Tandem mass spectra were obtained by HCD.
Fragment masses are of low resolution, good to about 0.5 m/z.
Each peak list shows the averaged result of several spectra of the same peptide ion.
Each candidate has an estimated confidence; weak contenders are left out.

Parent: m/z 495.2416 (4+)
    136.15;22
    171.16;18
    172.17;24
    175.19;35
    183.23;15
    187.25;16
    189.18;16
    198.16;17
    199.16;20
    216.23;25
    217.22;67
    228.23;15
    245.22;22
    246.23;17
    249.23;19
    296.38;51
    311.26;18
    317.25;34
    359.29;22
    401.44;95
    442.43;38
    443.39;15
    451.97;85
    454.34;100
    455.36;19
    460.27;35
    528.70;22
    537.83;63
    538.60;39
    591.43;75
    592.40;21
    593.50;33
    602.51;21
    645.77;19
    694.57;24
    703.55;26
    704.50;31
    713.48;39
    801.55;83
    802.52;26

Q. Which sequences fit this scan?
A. MLNTIDSEGDTPLHHAAR, 99%

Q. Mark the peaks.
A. 175.19 y1 +R, 246.23 y2 +A, 317.25 y3 +A, 454.34 y4 +H, 591.43 y5 +H, 296.38 y5^2+, 704.50 y6 +L, 801.55 y7 +P, 401.44 y7^2+, 451.97 y8^2+ +T, 537.83 y10^2+ +GD, 602.51 y11^2+ +E, 645.77 y12^2+ +S, 703.55 y13^2+ +D, 245.22 b2 +ML, 359.29 b3 +N, 460.27 b4 +T, 217.22 a2, 694.57 b13^2+ or y13-18^2+, 455.36 y4 13C, 592.40 y5 13C, 802.52 y7 13C

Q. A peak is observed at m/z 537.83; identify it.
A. The peak at m/z 537.83 belongs to y10^2+, i.e. the last 10 residues (GDTPLHHAAR), charge 2+.

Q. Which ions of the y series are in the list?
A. y1, y2, y3, y4, y5, y6, y7, y8, y10, y11, y12 and y13.

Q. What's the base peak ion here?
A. At m/z 454.34: y4, corresponding to the last 4 residues (HAAR), charge 1+.

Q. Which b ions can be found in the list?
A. b2, b3 and b4.